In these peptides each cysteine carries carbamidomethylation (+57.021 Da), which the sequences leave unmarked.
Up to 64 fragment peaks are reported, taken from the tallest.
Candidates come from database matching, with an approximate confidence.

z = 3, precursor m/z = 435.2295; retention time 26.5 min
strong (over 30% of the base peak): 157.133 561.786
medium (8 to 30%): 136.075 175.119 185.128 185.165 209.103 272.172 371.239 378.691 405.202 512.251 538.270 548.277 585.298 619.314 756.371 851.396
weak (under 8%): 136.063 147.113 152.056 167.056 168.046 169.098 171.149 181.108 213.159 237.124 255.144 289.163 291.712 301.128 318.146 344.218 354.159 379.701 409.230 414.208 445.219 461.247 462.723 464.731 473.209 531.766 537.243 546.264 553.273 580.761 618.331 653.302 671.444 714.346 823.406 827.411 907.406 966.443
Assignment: VLYTAHASATGGR [confident]
Elemental formula: C56H90N18O18; Bond coverage: 9 of 12; From protein: Organic hydroperoxide resistance protein OhrB, 0smC family (ohrB, Q1LH86); Residues: 6-18; Observed mass: 1302.667 Da; Residues the ladder does not order: V1-L2, A9-T10
What each peak is: 175.12 = y1, 289.16 = y3, 461.25 = y5, 548.28 = y6, 619.31 = y7, 756.37 = y8, 378.69 = y8^2+, 827.41 = y9, 414.21 = y9^2+, 464.73 = y10^2+, 546.26 = y11^2+, 213.16 = b2, 405.20 = y9-H2O^2+, 185.17 = a2, 136.08 = imm Y

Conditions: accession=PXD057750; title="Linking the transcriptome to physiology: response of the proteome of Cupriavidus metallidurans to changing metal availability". This sample is of Cupriavidus metallidurans CH34 origin. Sample conditions: medium: Tris-buffered mineral salt medium with sodium gluconate. The digestion used trypsin. Mass spectrometer Orbitrap Exploris 480, fragmentation HCD.